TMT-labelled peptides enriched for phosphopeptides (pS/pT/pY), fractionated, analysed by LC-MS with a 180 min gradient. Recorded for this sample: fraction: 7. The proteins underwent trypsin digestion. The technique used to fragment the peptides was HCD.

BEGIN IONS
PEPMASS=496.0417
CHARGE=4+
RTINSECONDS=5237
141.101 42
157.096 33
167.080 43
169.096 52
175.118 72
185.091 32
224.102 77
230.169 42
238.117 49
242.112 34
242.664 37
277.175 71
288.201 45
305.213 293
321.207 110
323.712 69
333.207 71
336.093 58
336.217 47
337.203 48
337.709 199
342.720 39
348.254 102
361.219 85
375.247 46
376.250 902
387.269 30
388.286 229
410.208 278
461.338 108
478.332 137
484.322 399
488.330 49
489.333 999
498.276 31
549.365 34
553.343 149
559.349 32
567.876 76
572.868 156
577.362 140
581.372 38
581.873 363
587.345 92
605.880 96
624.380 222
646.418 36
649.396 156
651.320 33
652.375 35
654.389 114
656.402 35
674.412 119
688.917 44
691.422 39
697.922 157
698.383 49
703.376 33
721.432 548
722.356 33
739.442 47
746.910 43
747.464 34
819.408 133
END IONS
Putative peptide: [TMTpro]-AIPSGK[TMTpro]PAS[Phospho]PVLR (very strong)
Modifications: a TMTpro tag on the N-terminus, a TMTpro tag on K6 and phosphorylation on S9
Formula: C74[13C]14H152N19[15N]4O25P
Backbone bonds with an ion: 10 of 12
Stretches of unproven order: S4-K6
Explained peaks:
  141.101 int(PA-CO)
  157.096 int(PS-CO)
  167.080 int(PS-H2O)
  169.096 int(PA)
  175.118 y1
  185.091 int(PS)
  224.102 int(PSG-H2O)
  242.112 int(PSG)
  242.664 y4 2+
  277.175 y5-H3PO4 2+
  288.201 y2
  305.213 cleaved tag
  336.093 int(PAS[Phospho])
  348.254 a1
  361.219 y7-H3PO4 2+
  376.250 b1
  387.269 y3
  410.208 y7 2+
  461.338 a2
  484.322 y4
  489.333 b2
  498.276 y11 3+
  553.343 y5-H3PO4
  559.349 int(SGK[TMTpro]-H2O)
  572.868 b6-H2O 2+
  577.362 int(SGK[TMTpro])
  581.873 b6 2+
  605.880 y9-H3PO4 2+
  624.380 y6-H3PO4
  649.396 y10-H3PO4 2+
  651.320 y5
  674.412 int(PSGK[TMTpro])
  697.922 y11-H3PO4 2+
  698.383 y10 2+
  721.432 y7-H3PO4
  722.356 y6
  746.910 y11 2+
  819.408 y7